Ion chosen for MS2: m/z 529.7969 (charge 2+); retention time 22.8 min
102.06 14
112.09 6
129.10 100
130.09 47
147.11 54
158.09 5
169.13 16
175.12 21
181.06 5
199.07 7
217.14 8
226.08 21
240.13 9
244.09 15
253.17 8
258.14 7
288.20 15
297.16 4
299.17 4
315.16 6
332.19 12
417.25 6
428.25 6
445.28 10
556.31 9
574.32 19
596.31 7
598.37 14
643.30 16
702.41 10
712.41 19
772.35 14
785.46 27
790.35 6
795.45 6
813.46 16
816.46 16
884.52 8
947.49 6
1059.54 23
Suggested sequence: ENLKELGQK (99%)
Monoisotopic mass: 1057.5768 Da
Matched intensity: 55%
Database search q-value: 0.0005
Protein match: Phospho-sugar mutase (pgcA, A0A0B7H150)
Fragment assignments: 129.10 -> y1-H2O; 147.11 -> y1; 130.09 -> y1-NH3; 226.08 -> b2-H2O; 574.32 -> y5; 244.09 -> b2; 102.06 -> a1; 332.19 -> y3; 702.41 -> y6; 445.28 -> y4; 556.31 -> y5-H2O; 596.31 -> b5-H2O; 258.14 -> y2-NH3; 428.25 -> y4-NH3; 315.16 -> y3-NH3; 299.17 -> int. LGQ

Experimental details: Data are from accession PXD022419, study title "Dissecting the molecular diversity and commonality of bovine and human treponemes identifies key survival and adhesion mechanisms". Recorded for this sample: material: cell pellet. The proteins underwent trypsin digestion. What were the spectra measured on? Q Exactive.